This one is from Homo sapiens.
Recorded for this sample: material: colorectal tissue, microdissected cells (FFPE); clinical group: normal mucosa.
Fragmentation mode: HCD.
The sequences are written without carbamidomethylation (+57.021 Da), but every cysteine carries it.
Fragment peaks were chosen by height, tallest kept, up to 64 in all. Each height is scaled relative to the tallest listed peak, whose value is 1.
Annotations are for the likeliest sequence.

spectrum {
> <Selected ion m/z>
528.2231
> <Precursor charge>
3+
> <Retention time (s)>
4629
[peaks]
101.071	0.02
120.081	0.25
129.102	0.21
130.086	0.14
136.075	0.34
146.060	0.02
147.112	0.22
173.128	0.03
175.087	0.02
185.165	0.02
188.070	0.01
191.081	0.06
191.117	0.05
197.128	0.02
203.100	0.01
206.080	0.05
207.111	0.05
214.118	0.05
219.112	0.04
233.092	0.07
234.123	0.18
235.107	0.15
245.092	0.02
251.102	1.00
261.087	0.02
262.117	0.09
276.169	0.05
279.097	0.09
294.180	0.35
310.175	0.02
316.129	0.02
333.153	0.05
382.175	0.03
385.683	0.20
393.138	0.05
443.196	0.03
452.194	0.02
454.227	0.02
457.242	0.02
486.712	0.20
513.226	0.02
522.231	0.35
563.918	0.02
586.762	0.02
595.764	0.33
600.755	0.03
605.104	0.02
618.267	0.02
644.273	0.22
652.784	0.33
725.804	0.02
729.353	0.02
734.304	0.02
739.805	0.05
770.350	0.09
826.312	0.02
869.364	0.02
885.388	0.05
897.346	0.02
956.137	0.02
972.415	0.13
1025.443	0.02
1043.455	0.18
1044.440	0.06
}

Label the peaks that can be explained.
147.112 (y1); 310.175 (y2); 454.227 (y4); 385.683 (y6²⁺); 885.388 (y7); 443.196 (y7²⁺); 972.415 (y8); 486.712 (y8²⁺); 1043.455 (y9); 522.231 (y9²⁺); 595.764 (y10²⁺); 652.784 (y11²⁺); 279.097 (b2); 393.138 (b3); 129.102 (y1-H2O); 130.086 (y1-NH3); 1025.443 (y9-H2O); 513.226 (y9-H2O²⁺); 586.762 (y10-H2O²⁺); 644.273 (y11-NH3²⁺); 725.804 (y12-NH3²⁺); 261.087 (b2-H2O); 251.102 (a2); 191.117 (FA-CO internal); 219.112 (FA internal); 234.123 (NF-CO internal); 262.117 (NF internal); 333.153 (NFA internal); 120.081 (imm F); 136.075 (imm Y)

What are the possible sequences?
{"DYNFASDCRGSYK": 0.99}

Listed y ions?
y1, y2, y4, y6, y7, y8, y9, y10 and y11.